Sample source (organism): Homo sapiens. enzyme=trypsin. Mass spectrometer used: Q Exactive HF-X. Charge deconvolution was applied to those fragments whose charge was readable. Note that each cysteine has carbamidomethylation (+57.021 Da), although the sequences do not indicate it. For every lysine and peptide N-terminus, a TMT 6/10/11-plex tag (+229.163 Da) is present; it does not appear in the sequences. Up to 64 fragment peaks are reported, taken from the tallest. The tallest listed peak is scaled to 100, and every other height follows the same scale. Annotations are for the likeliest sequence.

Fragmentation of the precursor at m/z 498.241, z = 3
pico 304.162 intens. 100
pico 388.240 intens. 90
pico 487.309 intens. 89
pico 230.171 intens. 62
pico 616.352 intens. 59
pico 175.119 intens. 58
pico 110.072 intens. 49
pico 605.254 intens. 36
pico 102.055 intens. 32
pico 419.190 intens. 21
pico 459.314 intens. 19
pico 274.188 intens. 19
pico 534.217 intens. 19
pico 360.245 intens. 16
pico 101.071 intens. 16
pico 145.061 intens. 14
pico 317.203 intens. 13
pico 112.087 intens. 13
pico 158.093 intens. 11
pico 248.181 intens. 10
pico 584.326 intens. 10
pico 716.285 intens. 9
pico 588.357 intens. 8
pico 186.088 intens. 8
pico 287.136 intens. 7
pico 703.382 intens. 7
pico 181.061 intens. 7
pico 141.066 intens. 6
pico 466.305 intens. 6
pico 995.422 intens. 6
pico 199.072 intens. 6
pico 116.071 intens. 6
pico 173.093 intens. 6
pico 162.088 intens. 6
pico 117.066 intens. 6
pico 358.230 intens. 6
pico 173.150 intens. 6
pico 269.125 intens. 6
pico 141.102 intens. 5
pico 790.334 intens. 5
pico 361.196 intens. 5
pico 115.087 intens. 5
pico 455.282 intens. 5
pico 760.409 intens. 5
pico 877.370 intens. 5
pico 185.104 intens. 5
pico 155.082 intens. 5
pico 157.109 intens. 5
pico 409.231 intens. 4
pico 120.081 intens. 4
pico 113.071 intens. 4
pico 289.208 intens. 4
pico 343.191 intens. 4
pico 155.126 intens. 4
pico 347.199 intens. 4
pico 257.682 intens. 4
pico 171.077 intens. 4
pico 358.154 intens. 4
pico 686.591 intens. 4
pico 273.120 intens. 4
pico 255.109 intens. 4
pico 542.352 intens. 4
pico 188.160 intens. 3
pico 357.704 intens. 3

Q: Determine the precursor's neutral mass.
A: (m/z − 1.00728) × 3 = 1491.701 Da.

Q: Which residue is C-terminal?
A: R (arginine).

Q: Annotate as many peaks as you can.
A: 101.071 immonium Q, 102.055 immonium E, 112.087 immonium R-NH3, 117.066 internal SG-CO, 145.061 internal SG, 157.109 y1-H2O, 158.093 y1-NH3, 175.119 y1, 186.088 internal GQ, 230.171 tag ion, 255.109 internal SGQ-H2O, 273.120 internal SGQ, 287.136 y2-NH3, 289.208 a1, 304.162 y2, 317.203 b1, 358.154 y6-H2O 2+, 360.245 a2, 388.240 b2, 419.190 y3, 459.314 a3, 487.309 b3, 534.217 y4, 588.357 a4, 605.254 y5, 616.352 b4, 703.382 b5, 716.285 y6-NH3, 760.409 b6, 790.334 y7, 877.370 y8

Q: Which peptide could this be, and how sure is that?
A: {"SAVESGQADDER": "99%"}

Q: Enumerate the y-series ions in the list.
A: y1, y2, y3, y4, y5, y7 and y8.

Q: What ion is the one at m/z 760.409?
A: m/z 760.409 = b6; the first 6 residues (SAVESG), charge 1+.